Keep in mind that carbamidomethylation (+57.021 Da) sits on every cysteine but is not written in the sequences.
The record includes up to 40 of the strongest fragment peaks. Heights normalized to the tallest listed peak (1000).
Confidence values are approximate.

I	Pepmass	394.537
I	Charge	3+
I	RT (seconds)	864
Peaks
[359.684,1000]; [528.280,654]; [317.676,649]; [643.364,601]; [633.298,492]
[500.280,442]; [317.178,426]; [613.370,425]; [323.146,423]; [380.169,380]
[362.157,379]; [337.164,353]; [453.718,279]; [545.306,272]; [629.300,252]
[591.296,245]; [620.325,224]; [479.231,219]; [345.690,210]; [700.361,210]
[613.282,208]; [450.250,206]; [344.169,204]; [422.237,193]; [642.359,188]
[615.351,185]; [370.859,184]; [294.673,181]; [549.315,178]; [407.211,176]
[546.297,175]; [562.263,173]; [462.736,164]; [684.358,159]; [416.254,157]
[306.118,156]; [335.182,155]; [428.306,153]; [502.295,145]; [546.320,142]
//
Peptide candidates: unknown

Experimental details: Source species: Homo sapiens. The digesting enzyme was trypsin.